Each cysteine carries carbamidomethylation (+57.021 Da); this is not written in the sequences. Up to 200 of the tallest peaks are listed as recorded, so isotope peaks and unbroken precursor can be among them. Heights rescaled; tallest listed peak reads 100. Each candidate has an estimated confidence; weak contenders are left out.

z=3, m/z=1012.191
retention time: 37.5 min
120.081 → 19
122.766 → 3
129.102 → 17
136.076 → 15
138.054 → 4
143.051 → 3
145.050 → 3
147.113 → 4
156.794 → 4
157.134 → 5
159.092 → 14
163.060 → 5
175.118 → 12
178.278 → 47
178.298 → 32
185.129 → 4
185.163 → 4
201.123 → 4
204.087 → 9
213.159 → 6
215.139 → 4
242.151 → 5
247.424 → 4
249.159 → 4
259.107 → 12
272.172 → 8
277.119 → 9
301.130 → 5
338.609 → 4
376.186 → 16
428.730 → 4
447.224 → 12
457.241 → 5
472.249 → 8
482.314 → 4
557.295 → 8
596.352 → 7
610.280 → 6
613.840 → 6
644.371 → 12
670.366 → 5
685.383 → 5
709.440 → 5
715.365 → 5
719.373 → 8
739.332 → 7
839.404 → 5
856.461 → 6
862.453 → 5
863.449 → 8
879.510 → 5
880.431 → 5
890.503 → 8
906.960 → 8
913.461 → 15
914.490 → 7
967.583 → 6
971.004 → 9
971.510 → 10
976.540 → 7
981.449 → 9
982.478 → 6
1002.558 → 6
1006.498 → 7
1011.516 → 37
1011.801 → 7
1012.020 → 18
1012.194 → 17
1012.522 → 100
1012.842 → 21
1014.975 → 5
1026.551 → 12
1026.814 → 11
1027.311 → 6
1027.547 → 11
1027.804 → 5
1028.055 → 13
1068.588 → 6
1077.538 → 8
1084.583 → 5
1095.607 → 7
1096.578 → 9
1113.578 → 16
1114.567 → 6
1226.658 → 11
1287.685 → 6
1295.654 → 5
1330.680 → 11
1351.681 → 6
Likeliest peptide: (ac)-SFVAYEELIKEGDTAILSLGHGSMVAVR
Conf.: firm, 99%
Mods: acetylation on the N-terminus; Elemental formula: C135H216N34O43S; Calculated mass: 3033.5481 Da; Explained intensity: 34%; Cleavages seen: 17 of 27; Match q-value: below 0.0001; Species: Mus musculus
Marked peaks:
imm F 120.081
imm Y 136.076
y1 175.118
b2-H2O 259.107
b2 277.119
b3 376.186
y8++ 428.730
b4 447.224
y9++ 457.241
y11++ 557.295
b5 610.280
y12++ 613.840
y13++ 670.366
y7 719.373
b6 739.332
y8-NH3 839.404
y8 856.461
y18++ 906.960
y9 913.461
y19++ 971.004
y19++ isotope 971.510
b8 981.449
parent-NH3+++ 1006.498
parent+++ 1012.194
y10 1026.551
y10 isotope 1027.547
y11-NH3 1096.578
y11 1113.578
y12 1226.658
b11 1351.681

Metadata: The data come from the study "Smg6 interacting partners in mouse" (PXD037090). Taxon: Mus musculus. The digestion used trypsin. Precursors were fragmented using HCD; instrument: LTQ Orbitrap Elite.